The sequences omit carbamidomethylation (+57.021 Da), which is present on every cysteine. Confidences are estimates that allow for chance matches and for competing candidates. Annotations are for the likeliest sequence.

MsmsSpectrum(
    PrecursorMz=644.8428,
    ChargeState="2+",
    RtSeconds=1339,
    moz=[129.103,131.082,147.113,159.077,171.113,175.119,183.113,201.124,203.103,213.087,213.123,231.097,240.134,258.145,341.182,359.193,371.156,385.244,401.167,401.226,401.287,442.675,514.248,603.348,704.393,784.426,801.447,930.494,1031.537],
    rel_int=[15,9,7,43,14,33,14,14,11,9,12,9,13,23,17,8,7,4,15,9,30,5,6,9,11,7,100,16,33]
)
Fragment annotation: a2 (131.082); b2 (159.077); y1 (175.119); VT-H2O internal (183.113); VT internal (201.124); TE-CO internal (203.103); TE-H2O internal (213.087); TE internal (231.097); b3-H2O (240.134); b3 (258.145); b4-H2O (341.182); b4 (359.193); PTSD internal (401.167); y7^2+ (401.226); y3 (401.287); PTSDI internal (514.248); y5 (603.348); y6 (704.393); y7-NH3 (784.426); y7 (801.447); y8 (930.494); y9 (1031.537)
Assignment: TGVTEPTSDILR
Est. probability: 0.99
Molecular formula: C54H93N15O21
Monoisotopic mass: 1287.6670 Da
Intensity explained: 87%
Backbone bonds with an ion: 8 of 11
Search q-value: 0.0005
Protein: Mast cell protease 4 (Mcpt4, Q3UN88)
Location: 151-162
Precursor neutral mass: 1287.671 Da
Residues the ladder does not order: T1-G2, S8-D9

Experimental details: The sample is from Mus musculus. Conditions of this sample: material: plantaris tendon; genotype: wild type; treatment: mechanical overload; time: 14 days overload; extract: 4 M guanidine-HCl soluble fraction. Digestion of the proteins employed trypsin. Note that the instrument was Q Exactive.